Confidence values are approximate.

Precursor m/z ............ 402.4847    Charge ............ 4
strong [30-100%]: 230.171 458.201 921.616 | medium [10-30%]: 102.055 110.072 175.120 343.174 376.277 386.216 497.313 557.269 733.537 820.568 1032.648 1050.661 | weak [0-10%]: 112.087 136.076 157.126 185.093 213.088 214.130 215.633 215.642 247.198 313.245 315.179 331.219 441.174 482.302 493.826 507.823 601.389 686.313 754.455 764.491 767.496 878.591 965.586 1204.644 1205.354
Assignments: 376.28 -> y1; 733.54 -> y2; 820.57 -> y3; 921.62 -> y4; 1050.66 -> y5; 214.13 -> b2; 343.17 -> b3; 458.20 -> b4; 557.27 -> b5; 686.31 -> b6; 1032.65 -> y5-H2O; 441.17 -> b4-NH3; 315.18 -> a3; 102.06 -> immonium E; 112.09 -> immonium R-NH3; 230.17 -> tag ion
Putative peptide: RGEDVETSK[TMT6plex]K[TMT6plex] - 99%
Calculated monoisotopic mass: 1605.9092 Da
Mass error: +0.3 ppm
Cleavages seen: 8 of 9
Protein match: Endothelial differentiation-related factor 1 (EDF1, O60869)
Protein positions: 34-43
Residues the ladder does not order: R1-G2

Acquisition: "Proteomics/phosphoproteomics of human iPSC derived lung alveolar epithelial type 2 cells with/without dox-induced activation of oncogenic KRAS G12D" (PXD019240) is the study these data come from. organism=Homo sapiens. Sample details: strain: iPSC line with NKX2-1 GFP and SFTPC tdTomato reporters; material: iPSC-derived alveolar epithelial type 2 cells; genotype: doxycycline-inducible KRAS G12D in AAVS1; extract: whole proteome; tmt mix: doxycycline vs vehicle. The protease used was trypsin. These spectra were measured on Q Exactive HF-X. Charge deconvolution was applied to those fragments whose charge was readable.